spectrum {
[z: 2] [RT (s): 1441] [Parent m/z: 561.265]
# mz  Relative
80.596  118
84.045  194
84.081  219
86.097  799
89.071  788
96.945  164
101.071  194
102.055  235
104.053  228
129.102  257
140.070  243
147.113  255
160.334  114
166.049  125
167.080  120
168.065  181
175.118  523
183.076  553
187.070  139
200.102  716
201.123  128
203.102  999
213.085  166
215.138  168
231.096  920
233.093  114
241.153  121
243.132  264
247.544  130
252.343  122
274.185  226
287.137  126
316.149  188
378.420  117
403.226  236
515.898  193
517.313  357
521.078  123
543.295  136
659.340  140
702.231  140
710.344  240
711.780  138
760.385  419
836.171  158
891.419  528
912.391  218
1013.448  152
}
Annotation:
m/z 175.12: y1 +R
m/z 403.23: y3 +LD
m/z 659.34: y5 +QQ
m/z 760.39: y6 +T
m/z 891.42: y7 +M
m/z 231.10: b2 +TE
m/z 213.09: b2-H2O
m/z 203.10: a2
m/z 84.05: imm. E-H2O
m/z 86.10: imm. L/I
m/z 101.07: imm. Q
m/z 102.06: imm. E
m/z 104.05: imm. M
Candidates:
* TEMTQQLDR: confident
Modifications: none; Elemental formula: C44H76N14O18S; Calculated mass: 1120.5183 Da; Share of listed intensity explained: 43%; Bonds covered: 5 of 8; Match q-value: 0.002; From protein: RNA polymerase sigma factor (rpoD, A0A0K2G796); Residues: 358-366; Organism: Nitrospira moscoviensis; Precursor neutral mass: 1120.515 Da

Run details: Sampled organism(s): Nitrospira moscoviensis. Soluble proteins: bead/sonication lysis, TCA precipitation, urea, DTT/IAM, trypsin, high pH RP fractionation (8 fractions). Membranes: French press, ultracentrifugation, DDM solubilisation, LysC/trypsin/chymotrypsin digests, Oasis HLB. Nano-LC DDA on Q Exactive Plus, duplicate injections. Peptides were generated by digestion with trypsin.